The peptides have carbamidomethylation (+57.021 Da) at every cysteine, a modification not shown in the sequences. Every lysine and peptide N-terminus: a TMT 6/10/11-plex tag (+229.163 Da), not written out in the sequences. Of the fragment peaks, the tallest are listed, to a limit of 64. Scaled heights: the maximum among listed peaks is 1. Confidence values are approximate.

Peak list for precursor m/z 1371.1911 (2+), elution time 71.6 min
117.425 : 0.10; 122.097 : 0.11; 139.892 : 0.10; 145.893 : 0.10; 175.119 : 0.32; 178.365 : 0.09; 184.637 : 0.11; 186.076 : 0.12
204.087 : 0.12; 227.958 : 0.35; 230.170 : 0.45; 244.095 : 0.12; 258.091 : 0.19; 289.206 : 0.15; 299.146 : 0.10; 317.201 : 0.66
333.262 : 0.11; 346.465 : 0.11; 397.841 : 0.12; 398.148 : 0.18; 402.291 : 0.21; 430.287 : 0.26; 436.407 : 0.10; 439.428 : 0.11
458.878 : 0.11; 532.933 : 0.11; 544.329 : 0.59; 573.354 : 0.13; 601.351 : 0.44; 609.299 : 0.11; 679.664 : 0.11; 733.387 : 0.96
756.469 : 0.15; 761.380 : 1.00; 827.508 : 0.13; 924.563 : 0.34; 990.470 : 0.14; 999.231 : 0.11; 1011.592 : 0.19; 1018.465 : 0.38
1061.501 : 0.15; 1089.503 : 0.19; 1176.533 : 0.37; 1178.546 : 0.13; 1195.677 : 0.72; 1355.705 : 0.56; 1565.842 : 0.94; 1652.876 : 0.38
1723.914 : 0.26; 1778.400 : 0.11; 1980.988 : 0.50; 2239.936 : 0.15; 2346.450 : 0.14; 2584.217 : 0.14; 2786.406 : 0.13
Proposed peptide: SINGCPCASPICPSSPAGQVLALR
Chance of being right: 99%
Runners-up: nothing close
Calculated mass: 2740.3662 Da | Error: +0.5 ppm | Share of listed intensity explained: 75% | Bond coverage: 15 of 23 | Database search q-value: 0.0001 | Protein: Heat shock protein 26 (Hsp26, P02517) | Location: 44-67 | Measured neutral mass: 2740.368 Da | Order taken from the database: P6-C7, P10-I11, P13-S14, G18-L23
Labelled peaks: b5 761.380, a5 733.387, y15 1565.842, y12 1195.677, b1 317.201, b3 544.329, y13 1355.705, y19 1980.988, tag ion 230.170, b4 601.351, b7 1018.465, y16 1652.876, b9 1176.533, y9 924.563, y1 175.119, b2 430.287, y17 1723.914, a2 402.291, int. CP 258.091, b8 1089.503, y10 1011.592, a8 1061.501, a1 289.206, y7 756.469, a7 990.470, a4 573.354, y8 827.508

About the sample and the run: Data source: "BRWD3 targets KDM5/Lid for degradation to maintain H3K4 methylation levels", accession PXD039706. Sampled organism(s): Drosophila melanogaster. Experimental condition: material: embryos; time: 18-24 h after egg laying; extract: anti-HA immunoprecipitation; mixed conditions: BRWD3-HA IP and Oregon-R control IP, 3 replicates each. Proteolysis: trypsin. MS2 spectra: HCD, acquired on Orbitrap Fusion.